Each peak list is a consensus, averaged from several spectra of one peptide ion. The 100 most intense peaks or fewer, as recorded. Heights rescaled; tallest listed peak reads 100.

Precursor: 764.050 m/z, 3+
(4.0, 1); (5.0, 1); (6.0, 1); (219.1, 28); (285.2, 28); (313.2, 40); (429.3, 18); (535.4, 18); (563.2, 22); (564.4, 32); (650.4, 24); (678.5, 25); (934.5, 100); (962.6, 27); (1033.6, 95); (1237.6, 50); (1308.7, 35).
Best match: EEVAAVAALGAAGFAFHEHHQK (high, 90%)
PTMs: none
Chemical formula: C103H152N30O30
Matched intensity: 55%
Bond coverage: 7 of 21
Order not shown by the fragments: E1-A4, A5-V6, A7-A11, G13-F14, F16-H17, E18-K22
Identified fragments: b4 (429.3) | y15-H2O+++ or y15-NH3+++ (535.4) | y16+++ (564.4) | y5 (678.5) | y7 (962.6) | y8 (1033.6) | y10 (1237.6) | y11 (1308.7)

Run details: Biological source: Zea mays. Fragmentation technique: HCD. Fragments were measured at unit resolution, so match them within 0.5 m/z.